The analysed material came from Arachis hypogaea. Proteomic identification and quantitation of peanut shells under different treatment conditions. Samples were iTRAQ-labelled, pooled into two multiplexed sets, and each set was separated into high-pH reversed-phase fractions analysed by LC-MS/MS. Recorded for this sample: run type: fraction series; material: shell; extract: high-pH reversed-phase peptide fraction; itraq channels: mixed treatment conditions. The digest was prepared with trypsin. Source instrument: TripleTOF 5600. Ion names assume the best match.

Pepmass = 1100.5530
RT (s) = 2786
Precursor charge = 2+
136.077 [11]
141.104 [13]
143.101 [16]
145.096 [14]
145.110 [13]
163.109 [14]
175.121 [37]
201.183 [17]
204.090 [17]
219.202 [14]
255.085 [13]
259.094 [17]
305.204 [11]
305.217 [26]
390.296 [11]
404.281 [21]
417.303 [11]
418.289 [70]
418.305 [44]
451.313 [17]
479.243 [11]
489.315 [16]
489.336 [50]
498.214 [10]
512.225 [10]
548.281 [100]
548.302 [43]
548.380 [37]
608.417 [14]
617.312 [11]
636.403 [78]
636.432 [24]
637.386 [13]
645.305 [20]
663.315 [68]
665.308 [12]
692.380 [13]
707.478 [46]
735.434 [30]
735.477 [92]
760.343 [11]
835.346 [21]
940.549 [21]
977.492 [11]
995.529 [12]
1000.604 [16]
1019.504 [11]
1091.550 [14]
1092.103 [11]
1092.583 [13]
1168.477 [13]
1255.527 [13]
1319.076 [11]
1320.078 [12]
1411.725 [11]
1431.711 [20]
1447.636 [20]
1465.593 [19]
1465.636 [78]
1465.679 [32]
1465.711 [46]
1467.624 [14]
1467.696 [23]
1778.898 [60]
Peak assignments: {"y1+": 175.12, "y4+": 548.28, "y5+": 663.32, "y7+": 835.35, "y10+": 1168.48, "y11+": 1255.53, "y13+": 1465.68, "b1+": 418.29, "b2+": 489.34, "b3+": 636.40, "b4+": 735.48, "y5-H2O+": 645.31, "y6-H2O+": 760.34, "y13-H2O+": 1447.64, "a1+": 390.30, "a3+": 608.42, "a4+": 707.48, "prec-H2O++": 1091.55}
Candidate peptides:
  (itraq8)-IAFVPISGFEGDN(deam)MIER	98%
Mods: an iTRAQ 8-plex tag on the N-terminus and deamidation on N13; Molecular formula: C92[13C]7H154N23[15N]O30S; Share of listed intensity explained: 44%; Bond coverage: 10 of 16; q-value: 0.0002; Measured neutral mass: 2199.091 Da; Order not shown by the fragments: P5-I6, G8-E10, G11-D12, M14-E16